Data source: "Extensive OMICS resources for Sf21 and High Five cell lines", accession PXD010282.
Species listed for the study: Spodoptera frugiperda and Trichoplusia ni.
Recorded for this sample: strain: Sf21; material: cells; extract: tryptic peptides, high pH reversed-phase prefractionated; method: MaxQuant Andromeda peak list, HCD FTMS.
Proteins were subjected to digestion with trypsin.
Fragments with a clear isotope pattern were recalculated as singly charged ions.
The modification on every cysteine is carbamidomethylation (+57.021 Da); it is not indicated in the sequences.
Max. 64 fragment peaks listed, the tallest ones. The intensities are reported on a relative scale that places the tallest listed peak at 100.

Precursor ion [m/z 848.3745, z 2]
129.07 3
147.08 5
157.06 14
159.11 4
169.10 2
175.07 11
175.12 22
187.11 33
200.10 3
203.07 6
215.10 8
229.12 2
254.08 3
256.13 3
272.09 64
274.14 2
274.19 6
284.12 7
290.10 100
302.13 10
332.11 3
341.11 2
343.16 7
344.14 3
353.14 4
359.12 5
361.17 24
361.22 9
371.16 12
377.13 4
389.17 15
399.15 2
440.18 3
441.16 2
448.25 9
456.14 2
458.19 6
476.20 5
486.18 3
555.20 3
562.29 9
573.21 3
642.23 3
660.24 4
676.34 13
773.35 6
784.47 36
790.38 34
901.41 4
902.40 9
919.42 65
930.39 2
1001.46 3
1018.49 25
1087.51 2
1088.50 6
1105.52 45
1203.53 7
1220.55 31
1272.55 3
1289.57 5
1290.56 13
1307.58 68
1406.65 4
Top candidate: SSDVSDSVENNNSSVR (near certain)
Modifications: none | Precursor error: +0.1 ppm | Matched intensity: 89% | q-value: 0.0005 | Neutral mass: 1694.734 Da
Ions assigned:
129.07 3 ?
147.08 5 a2
157.06 14 b2-H2O
159.11 4 int VS-CO
169.10 2 int VS-H2O
175.07 11 b2
175.12 22 y1
187.11 33 int VS
200.10 3 ?
203.07 6 int SD
215.10 8 int DV
229.12 2 int VE
254.08 3 ?
256.13 3 int SSV-H2O
272.09 64 b3-H2O
274.14 2 int SSV
274.19 6 y2
284.12 7 int SDV-H2O
290.10 100 b3
302.13 10 int SDV
332.11 3 ?
341.11 2 ?
343.16 7 int VEN
344.14 3 ?
353.14 4 ?
359.12 5 ?
361.17 24 a4
361.22 9 y3
371.16 12 b4-H2O
377.13 4 ?
389.17 15 b4
399.15 2 ?
440.18 3 ?
441.16 2 ?
448.25 9 y4
456.14 2 ?
458.19 6 b5-H2O
476.20 5 b5
486.18 3 ?
555.20 3 ?
562.29 9 y5
573.21 3 b6-H2O
642.23 3 ?
660.24 4 b7-H2O
676.34 13 y6
773.35 6 y7-NH3
784.47 36 ?
790.38 34 y7
901.41 4 y8-H2O
902.40 9 y8-NH3
919.42 65 y8
930.39 2 ?
1001.46 3 y9-NH3
1018.49 25 y9
1087.51 2 y10-H2O
1088.50 6 y10-NH3
1105.52 45 y10
1203.53 7 y11-NH3
1220.55 31 y11
1272.55 3 ?
1289.57 5 y12-H2O
1290.56 13 y12-NH3
1307.58 68 y12
1406.65 4 y13